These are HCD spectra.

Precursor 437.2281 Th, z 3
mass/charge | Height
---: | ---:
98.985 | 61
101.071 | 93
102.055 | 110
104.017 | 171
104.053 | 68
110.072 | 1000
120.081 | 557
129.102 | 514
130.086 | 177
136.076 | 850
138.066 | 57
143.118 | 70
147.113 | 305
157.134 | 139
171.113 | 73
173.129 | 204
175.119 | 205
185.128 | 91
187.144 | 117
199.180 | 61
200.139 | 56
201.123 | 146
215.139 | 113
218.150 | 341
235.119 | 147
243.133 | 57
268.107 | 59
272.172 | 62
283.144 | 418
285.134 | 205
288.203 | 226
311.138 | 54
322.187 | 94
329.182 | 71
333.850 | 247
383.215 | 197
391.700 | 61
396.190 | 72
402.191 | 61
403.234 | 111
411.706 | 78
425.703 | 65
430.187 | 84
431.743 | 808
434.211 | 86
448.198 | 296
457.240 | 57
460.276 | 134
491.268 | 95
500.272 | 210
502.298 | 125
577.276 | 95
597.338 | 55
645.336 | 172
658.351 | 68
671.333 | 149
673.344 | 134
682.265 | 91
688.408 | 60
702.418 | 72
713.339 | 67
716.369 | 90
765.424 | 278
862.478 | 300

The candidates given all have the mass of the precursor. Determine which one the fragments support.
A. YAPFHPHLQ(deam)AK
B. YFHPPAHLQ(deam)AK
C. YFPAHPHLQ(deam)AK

Answer: B (YFHPPAHLQ(deam)AK).

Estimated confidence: 0.99
Fragment matches: {"110.072": "imm H", "120.081": "imm F", "129.102": "y(1)-H2O", "130.086": "y(1)-NH3", "136.076": "imm Y", "147.113": "y(1)", "200.139": "y(2)-H2O", "201.123": "y(2)-NH3", "215.139": "int. LQ(deam)-CO", "218.150": "y(2)", "235.119": "int. HP", "243.133": "int. LQ(deam)", "283.144": "a(2)", "285.134": "int. FH", "311.138": "b(2)", "322.187": "int. AHL", "329.182": "y(3)-H2O", "333.850": "y(9)^3", "383.215": "y(7)^2", "425.703": "b(7)^2", "430.187": "b(3)-H2O", "431.743": "y(8)^2", "448.198": "b(3)", "460.276": "y(4)", "500.272": "y(9)^2", "597.338": "y(5)", "645.336": "int. PPAHLQ(deam)", "713.339": "b(6)", "765.424": "y(7)", "862.478": "y(8)"}